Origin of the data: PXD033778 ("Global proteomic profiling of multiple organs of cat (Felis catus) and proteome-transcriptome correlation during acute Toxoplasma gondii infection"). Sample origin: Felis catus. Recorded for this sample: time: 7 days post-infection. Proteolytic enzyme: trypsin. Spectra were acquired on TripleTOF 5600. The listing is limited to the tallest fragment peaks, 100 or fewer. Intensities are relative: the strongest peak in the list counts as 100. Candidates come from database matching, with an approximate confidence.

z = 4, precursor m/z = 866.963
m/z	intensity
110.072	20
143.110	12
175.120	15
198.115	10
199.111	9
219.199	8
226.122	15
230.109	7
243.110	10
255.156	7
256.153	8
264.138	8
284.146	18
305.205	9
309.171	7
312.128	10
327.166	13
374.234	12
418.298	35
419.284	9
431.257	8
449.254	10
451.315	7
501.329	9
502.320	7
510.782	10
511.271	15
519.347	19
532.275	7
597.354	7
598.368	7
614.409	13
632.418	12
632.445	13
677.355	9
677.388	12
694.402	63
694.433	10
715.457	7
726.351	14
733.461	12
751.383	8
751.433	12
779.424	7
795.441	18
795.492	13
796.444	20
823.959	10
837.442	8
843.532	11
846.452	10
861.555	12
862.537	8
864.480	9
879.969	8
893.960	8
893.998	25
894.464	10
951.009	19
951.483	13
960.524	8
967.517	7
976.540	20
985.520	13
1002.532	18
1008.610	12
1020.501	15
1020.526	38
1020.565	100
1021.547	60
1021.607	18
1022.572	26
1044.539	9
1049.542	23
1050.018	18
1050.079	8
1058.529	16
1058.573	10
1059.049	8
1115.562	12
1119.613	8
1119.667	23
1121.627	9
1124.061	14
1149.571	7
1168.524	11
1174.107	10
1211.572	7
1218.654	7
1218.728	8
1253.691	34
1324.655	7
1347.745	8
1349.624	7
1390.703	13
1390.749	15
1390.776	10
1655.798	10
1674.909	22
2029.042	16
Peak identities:
175.120,y1 +R
597.354,y5
694.402,y6 +P
795.441,y7 +T
1020.565,y9 +PQ
510.782,y9++
1119.613,y10 +V
418.298,b1 +[iTRAQ8plex]-L
519.347,b2 +T
632.418,b3 +I
1008.610,b6 +TQF
1253.691,b8 +MN
1390.749,b9 +H
837.442,b11++ +PW
893.998,b12++ +I
951.009,b13++ +N
2029.042,b14 +Q
1124.061,b16++ +SM
1002.532,y9-H2O
501.329,b2-H2O
614.409,b3-H2O
715.457,b4-H2O
843.532,b5-H2O
1121.627,b7-H2O
1049.542,b15-H2O++
1050.018,b15-NH3++
1115.562,b16-NH3++
327.166,int. PQT
449.254,int. TPLH
511.271,int. PWIN
110.072,H immonium
Ranked matches:
1. [iTRAQ8plex]-LTITQFMNHPWINQSMVVPQTPLHTAR: secure
Modified residues: an iTRAQ 8-plex tag on the N-terminus
Molecular formula: C149[13C]7H246N43[15N]O41S2
Calculated monoisotopic mass: 3463.8164 Da
Intensity explained: 43%
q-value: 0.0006
From protein: non-specific serine/threonine protein kinase (MAPKAPK3, A0ABI8AMZ3)
Species: Felis catus